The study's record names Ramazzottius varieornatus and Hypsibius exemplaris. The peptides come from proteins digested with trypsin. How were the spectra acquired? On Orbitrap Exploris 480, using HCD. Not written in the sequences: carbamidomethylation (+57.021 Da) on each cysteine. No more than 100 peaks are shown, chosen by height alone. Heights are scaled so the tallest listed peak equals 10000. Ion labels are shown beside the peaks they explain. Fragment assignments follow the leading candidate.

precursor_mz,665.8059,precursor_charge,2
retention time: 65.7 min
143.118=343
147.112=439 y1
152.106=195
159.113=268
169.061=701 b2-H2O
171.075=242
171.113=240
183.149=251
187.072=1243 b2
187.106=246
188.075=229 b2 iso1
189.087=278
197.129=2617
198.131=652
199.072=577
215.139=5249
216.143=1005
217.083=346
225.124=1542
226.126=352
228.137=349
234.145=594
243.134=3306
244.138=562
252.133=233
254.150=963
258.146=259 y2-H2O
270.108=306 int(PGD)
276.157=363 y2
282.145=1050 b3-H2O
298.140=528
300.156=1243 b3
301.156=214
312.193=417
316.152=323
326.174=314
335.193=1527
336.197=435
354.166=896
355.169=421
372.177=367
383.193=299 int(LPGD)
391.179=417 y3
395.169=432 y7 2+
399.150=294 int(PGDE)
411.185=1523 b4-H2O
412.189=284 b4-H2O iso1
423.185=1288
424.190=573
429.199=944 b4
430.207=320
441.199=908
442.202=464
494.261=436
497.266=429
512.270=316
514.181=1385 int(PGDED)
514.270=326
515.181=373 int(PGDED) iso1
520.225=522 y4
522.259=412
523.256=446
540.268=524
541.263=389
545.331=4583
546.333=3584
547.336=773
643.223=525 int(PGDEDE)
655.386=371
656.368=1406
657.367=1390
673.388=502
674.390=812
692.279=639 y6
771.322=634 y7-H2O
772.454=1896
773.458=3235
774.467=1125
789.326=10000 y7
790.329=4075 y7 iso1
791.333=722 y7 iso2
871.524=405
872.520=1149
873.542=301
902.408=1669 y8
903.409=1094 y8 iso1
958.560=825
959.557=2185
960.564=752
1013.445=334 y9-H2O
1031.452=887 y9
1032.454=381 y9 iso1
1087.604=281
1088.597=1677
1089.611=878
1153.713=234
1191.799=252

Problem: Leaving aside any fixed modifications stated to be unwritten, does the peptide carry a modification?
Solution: Modifications to report: none.

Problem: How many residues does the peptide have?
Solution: It contains 12 residues.

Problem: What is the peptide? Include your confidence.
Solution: EGLELPGDEDEK
Probability: 99%
Probable co-eluting peptide: ELESVVQPITSK, charge 2, m/z 665.37; its peaks: y2 234.145, b2 243.134, y3 335.193, b3 372.177, y5 545.331, y6 673.388, y7 772.454, y8 871.524, y9 958.560, y10 1087.604